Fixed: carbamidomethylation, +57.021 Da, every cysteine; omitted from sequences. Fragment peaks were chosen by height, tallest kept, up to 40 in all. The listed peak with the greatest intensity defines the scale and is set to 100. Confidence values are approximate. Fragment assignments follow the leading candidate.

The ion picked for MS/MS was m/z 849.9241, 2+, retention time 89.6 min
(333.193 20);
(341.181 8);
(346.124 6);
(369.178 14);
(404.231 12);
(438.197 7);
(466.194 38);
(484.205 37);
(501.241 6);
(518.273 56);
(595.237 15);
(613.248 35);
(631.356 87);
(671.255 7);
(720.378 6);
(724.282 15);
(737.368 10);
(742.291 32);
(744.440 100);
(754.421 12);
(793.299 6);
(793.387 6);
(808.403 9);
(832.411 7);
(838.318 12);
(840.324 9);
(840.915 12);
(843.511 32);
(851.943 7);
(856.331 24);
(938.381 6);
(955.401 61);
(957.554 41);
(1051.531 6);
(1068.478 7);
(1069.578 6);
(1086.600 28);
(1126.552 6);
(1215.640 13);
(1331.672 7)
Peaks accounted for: y2 +WK 333.193, y3 +A 404.231, y4 +N 518.273, y5 +L 631.356, y6 +I 744.440, y7 +V 843.511, y8 +N 957.554, y9 +E 1086.600, y10 +E 1215.640, y14²⁺ 793.387, b4 369.178, b5 +D 484.205, b6 +E 613.248, b7 +E 742.291, b8 +N 856.331, b9 +V 955.401, b10 +I 1068.478, y4-NH3 501.241, y9-NH3 1069.578, b5-H2O 466.194, b6-H2O 595.237, b7-H2O 724.282, b8-H2O 838.318, b9-NH3 938.381, a4 341.181, p-H2O²⁺ 840.915, int(TDE) 346.124
ID: LN[Ammonia-loss]GTDEENVILNAWK
P(correct): 70%
Not ruled out: another sequence or form (confidence 30%)
Measured neutral mass: 1697.834 Da

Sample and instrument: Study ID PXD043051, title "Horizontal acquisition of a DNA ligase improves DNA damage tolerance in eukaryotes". The analysed material came from Adineta vaga. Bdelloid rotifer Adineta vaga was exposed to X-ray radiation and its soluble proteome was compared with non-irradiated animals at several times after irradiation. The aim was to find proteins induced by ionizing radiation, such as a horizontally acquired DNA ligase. Conditions of this sample: material: whole animal soluble protein extract. The protease here was trypsin. Acquisition was done on timsTOF Pro.